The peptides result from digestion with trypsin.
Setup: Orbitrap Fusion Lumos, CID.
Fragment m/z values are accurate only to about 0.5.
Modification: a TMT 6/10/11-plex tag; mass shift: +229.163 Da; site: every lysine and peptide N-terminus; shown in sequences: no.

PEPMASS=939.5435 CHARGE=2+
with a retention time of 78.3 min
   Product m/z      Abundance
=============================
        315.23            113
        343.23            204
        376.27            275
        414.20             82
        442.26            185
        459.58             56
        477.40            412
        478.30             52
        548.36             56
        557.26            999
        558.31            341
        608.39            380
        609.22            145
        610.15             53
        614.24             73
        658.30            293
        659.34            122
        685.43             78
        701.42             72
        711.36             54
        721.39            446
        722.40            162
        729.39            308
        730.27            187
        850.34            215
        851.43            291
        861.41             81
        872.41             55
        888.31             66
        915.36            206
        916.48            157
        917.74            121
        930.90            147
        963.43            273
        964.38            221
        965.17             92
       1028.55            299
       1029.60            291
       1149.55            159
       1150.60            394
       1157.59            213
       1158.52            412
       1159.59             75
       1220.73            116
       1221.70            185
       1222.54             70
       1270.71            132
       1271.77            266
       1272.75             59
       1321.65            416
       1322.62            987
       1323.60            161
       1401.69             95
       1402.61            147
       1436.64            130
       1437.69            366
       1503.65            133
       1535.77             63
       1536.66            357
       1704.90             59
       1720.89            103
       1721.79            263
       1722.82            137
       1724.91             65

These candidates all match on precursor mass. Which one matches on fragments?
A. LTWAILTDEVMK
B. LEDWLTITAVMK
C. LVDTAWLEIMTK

C. Number of matched b and y ions: 7 for A, 4 for B and 21 for C.

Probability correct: 99%
Ions assigned:
376.27	y1
477.40	y2
608.39	y3
721.39	y4
850.34	y5
963.43	y6
1149.55	y7
1220.73	y8
1321.65	y9
1436.64	y10
1535.77	y11
343.23	b1
442.26	b2
557.26	b3
658.30	b4
729.39	b5
915.36	b6
1028.55	b7
1157.59	b8
1270.71	b9
1401.69	b10
711.36	b5-18
315.23	a1
414.20	a2
701.42	a5
478.30	y2 isotope
558.31	b3 isotope
609.22	y3 isotope
659.34	b4 isotope
722.40	y4 isotope
730.27	b5 isotope